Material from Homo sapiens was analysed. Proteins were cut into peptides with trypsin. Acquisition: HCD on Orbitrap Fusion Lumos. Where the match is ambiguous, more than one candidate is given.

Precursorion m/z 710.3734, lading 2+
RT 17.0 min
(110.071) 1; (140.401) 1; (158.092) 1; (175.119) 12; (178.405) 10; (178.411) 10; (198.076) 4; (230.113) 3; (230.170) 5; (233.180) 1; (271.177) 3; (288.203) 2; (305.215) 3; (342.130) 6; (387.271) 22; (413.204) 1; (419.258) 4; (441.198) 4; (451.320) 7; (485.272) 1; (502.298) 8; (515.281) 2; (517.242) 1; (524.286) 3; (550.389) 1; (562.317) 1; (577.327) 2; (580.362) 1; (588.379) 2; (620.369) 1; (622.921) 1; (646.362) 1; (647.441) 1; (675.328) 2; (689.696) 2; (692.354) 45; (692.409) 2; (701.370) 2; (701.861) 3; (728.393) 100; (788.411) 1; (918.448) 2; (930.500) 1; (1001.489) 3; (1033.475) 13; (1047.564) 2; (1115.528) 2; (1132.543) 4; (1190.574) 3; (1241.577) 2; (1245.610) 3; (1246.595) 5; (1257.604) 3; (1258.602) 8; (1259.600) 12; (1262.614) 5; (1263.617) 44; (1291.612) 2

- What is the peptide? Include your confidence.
  (tmtpro)-NGTDPEDVIR 99%

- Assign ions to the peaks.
  y6 at 728.393 | b4 at 692.354 | y3 at 387.271 | b7 at 1033.475 | y1 at 175.119 | y4 at 502.298 | internal DPE at 342.130 | b1 at 419.258 | b8 at 1132.543 | internal PEDV at 441.198 | whole tag at 305.215 | y9 at 1001.489 | prec-17^2 at 701.861 | y2-17 at 271.177 | b3 at 577.327 | y2 at 288.203 | b4-17 at 675.328 | b6 at 918.448 | prec-18^2 at 701.370 | y4-17 at 485.272 | y1-17 at 158.092

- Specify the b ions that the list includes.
  b1, b3, b4, b6, b7 and b8.

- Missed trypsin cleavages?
  Missed cleavages: none.

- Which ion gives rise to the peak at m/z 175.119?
  The peak at m/z 175.119 is the ion y1, which here means the last residue (R), charge 1+.